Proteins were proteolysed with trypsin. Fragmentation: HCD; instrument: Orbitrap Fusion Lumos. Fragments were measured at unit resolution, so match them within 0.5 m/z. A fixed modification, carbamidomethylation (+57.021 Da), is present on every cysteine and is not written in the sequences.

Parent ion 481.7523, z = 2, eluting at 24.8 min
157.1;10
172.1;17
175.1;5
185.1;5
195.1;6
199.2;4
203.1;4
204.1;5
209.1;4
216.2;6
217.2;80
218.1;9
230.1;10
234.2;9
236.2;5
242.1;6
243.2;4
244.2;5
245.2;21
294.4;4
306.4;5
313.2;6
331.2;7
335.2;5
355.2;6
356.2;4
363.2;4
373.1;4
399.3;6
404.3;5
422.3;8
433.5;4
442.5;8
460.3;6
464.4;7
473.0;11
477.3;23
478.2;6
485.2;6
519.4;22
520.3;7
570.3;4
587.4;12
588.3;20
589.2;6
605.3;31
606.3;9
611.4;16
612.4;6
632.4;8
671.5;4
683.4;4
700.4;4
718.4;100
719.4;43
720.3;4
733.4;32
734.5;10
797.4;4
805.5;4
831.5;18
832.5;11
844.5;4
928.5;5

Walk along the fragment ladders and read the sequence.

The neutral mass is 961.490 Da for the 2+ precursor at m/z 481.7523.

y fragments, read from the C-terminus, starting with one water and one proton (19.018):
y2 234.2: +215.2 = a gap that could be K/Q + S, or N + T
y3 363.2: +129.0 = E
y4 477.3: +114.1 = N
y5 605.3: +128.0 = K/Q
y6 718.4: +113.1 = L/I
y7 831.5: +113.1 = L/I
Subtract the last y ion from the whole peptide (MH+): 131.0 = M

The steps fix MLL(K/Q)NE[gap 215.2], where a mass stands for residues that they leave open. I and L are not distinguished.

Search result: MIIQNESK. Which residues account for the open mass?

SK weighs 215.127, for the gap of 215.2.
Peptide mass: 961.490 Da (calculated).

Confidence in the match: 99%
Ions assigned:
m/z 216.2: y2-H2O
m/z 217.2: a2
m/z 230.1: y4-H2O(2+)
m/z 234.2: y2
m/z 245.2: b2
m/z 363.2: y3
m/z 460.3: y4-NH3
m/z 473.0: parent-H2O(2+)
m/z 477.3: y4
m/z 478.2: y4 isotope
m/z 587.4: y5-H2O
m/z 588.3: y5-NH3
m/z 589.2: y5-NH3 isotope
m/z 605.3: y5
m/z 606.3: y5 isotope
m/z 700.4: y6-H2O
m/z 718.4: y6
m/z 719.4: y6 isotope
m/z 831.5: y7
m/z 832.5: y7 isotope